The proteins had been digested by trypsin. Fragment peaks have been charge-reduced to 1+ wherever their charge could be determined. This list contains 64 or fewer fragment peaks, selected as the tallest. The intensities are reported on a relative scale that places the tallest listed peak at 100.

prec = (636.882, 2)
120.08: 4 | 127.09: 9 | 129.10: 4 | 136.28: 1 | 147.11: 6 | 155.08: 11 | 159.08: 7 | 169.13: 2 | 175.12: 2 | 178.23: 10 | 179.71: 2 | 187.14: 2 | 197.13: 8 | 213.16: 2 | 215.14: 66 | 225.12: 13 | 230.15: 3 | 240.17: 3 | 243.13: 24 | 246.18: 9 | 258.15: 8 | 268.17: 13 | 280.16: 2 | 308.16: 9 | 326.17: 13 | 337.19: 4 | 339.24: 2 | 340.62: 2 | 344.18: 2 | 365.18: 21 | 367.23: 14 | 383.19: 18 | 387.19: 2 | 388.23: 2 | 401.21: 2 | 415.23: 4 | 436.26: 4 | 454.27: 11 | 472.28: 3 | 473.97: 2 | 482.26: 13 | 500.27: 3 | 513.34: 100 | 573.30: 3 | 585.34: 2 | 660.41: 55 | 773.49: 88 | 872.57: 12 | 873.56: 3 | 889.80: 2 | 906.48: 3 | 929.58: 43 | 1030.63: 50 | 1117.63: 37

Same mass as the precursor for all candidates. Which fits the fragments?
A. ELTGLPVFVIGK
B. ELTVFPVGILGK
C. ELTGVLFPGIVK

C

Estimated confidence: 0.99
Interpreted peaks:
147.11 → y1
246.18 → y2
513.34 → y5
660.41 → y6
773.49 → y7
872.57 → y8
929.58 → y9
1030.63 → y10
243.13 → b2
344.18 → b3
401.21 → b4
500.27 → b5
129.10 → y1-18
225.12 → b2-18
326.17 → b3-18
383.19 → b4-18
482.26 → b5-18
215.14 → a2
472.28 → a5
127.09 → int PG-28
155.08 → int PG
159.08 → int TG
213.16 → int VL
258.15 → int TGV
268.17 → int PGI
367.23 → int PGIV
415.23 → int LFPG
120.08 → imm(F)